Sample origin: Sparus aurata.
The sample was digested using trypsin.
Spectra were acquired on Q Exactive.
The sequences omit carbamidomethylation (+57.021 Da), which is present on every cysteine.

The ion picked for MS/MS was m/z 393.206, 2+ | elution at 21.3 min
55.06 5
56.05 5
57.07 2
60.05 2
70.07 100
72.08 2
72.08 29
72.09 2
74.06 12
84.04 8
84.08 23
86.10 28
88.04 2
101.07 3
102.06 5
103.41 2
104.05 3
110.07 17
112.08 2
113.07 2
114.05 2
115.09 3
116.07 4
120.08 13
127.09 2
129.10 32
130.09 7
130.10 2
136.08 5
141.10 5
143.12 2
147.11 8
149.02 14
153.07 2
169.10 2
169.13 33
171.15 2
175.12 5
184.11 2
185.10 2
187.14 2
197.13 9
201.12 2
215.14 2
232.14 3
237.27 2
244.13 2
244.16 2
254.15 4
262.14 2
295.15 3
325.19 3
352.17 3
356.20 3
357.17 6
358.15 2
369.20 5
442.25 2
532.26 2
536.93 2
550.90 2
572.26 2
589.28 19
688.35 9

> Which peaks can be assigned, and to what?
y1: 175.12
y2: 232.14
y3: 369.20
y4: 532.26
y5: 589.28
y5++: 295.15
y6: 688.35
b2: 197.13
b3: 254.15
y3-NH3: 352.17
y5-NH3: 572.26
a2: 169.13
internal GYH: 358.15
Imm-P: 70.07
Imm-V: 72.08
Imm-H: 110.07
Imm-Y: 136.08

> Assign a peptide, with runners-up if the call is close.
* PVGYHGR [almost certain]